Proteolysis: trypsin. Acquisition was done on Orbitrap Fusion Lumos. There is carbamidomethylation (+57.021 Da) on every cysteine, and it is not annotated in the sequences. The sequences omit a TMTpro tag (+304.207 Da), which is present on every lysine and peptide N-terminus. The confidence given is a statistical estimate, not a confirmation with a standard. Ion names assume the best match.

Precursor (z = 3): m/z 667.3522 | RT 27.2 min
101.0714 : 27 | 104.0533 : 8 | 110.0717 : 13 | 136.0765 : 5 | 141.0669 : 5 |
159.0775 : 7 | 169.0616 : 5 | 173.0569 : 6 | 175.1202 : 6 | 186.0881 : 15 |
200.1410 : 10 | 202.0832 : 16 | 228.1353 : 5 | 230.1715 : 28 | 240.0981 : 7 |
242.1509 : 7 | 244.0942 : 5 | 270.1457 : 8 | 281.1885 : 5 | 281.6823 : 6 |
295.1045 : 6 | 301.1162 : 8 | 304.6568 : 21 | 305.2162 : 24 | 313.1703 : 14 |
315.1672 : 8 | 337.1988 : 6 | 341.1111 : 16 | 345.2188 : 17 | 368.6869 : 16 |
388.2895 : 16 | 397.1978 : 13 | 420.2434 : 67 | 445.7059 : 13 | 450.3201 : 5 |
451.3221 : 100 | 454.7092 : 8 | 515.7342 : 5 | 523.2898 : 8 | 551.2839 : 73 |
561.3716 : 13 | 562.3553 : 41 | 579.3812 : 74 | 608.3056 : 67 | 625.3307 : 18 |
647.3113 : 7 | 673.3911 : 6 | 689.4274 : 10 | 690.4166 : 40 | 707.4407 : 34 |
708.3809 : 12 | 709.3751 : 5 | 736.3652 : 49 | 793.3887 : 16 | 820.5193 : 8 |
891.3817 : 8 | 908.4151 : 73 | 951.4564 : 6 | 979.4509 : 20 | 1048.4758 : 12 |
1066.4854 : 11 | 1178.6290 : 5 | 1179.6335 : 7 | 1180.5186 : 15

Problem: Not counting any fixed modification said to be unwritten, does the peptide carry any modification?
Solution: No, there is none to report.

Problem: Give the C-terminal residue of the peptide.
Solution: The residue is lysine (K).

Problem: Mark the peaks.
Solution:
  451.3221 y1
  579.3812 y2
  707.4407 y3
  820.5193 y4
  420.2434 b1
  551.2839 b2
  608.3056 b3
  736.3652 b4
  793.3887 b5
  908.4151 b6
  979.4509 b7
  1066.4854 b8
  1180.5186 b9
  561.3716 y2-18
  562.3553 y2-17
  281.6823 y2-17(2+)
  689.4274 y3-18
  690.4166 y3-17
  891.3817 b6-17
  1048.4758 b8-18
  523.2898 a2
  951.4564 a7
  141.0669 int(AS-18)
  159.0775 int(AS)
  173.0569 int(GD)
  186.0881 int(GQ)
  200.1410 int(NL-28)
  202.0832 int(SN)
  228.1353 int(NL)
  242.1509 int(LQ)
  244.0942 int(GDA)
  301.1162 int(QGD)
  315.1672 int(SNL)
  101.0714 Q immonium
  104.0533 M immonium
  305.2162 whole tag

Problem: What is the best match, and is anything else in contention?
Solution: DMGQGDASNLQQK - 99%

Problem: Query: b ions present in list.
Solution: b1, b2, b3, b4, b5, b6, b7, b8 and b9.

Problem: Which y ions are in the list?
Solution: y1, y2, y3 and y4.

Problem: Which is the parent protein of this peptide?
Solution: Large neutral amino acids transporter small subunit 1 (Slc7a5, Q9Z127), residues 223 to 235.